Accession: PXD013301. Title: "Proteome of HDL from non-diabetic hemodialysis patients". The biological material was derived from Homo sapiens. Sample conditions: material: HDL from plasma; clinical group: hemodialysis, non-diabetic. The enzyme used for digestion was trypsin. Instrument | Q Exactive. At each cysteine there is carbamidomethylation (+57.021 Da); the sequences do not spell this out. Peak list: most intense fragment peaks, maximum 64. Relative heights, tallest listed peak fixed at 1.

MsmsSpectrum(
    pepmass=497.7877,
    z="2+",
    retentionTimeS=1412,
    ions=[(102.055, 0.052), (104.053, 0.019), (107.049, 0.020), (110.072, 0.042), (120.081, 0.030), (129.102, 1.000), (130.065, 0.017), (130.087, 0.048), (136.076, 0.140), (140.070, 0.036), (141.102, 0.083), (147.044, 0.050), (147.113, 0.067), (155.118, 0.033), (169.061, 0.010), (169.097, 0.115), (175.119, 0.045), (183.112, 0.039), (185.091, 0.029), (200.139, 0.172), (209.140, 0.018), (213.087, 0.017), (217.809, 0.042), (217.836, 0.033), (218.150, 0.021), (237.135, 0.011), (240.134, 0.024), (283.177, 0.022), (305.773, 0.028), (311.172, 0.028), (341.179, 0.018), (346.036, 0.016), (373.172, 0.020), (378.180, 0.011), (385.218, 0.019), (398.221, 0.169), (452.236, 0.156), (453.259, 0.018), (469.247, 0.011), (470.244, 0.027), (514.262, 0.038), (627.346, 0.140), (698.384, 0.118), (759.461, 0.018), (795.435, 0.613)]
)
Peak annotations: 102.06 is imm. E, 175.12 is y1, 183.11 is b2-NH3, 200.14 is b2, 341.18 is y6-NH3++, 385.22 is y3, 398.22 is y7++, 453.26 is y8-H2O++, 514.26 is y4, 627.35 is y5, 698.38 is y6, 795.44 is y7
Rank 1: AKPALED[Dehydrated]LR (favoured); alternatively AKPALE[Dehydrated]DLR (outside chance)
From protein: Apolipoprotein A-I (APOA1, P02647) | Position in protein: 231-239 | Protein's organism: Homo sapiens | Neutral mass: 993.561 Da